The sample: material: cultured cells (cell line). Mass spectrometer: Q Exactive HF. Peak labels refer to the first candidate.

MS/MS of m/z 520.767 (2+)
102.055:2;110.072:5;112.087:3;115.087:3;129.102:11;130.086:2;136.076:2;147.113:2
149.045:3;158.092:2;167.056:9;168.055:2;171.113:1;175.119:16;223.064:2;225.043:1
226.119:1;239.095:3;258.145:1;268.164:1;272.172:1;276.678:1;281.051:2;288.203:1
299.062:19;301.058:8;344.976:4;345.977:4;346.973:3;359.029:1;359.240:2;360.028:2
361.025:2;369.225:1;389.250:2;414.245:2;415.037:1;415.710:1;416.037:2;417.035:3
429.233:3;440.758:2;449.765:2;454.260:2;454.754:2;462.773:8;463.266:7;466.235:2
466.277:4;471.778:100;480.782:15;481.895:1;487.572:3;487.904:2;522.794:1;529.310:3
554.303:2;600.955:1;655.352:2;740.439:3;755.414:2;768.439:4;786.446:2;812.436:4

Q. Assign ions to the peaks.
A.
* 112.087 = Imm-R-17
* 158.092 = y1-17
* 171.113 = b2
* 175.119 = y1
* 258.145 = b3
* 288.203 = y2
* 389.250 = y3
* 414.245 = b4
* 471.778 = p-98^2+
* 529.310 = y5-98
* 554.303 = b6-98
* 655.352 = b7-98
* 768.439 = b8-98

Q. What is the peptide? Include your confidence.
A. LGSRAS[Phospho]TLR
Estimated confidence: 95%

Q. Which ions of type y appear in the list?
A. y1, y2 and y3.

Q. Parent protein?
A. Multivesicular body subunit 12A (MVB12A, Q96EY5), residues 190 to 198.

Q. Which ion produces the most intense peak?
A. The peak at m/z 471.778 belongs to p-98^2+, i.e. the whole peptide after loss of phosphoric acid.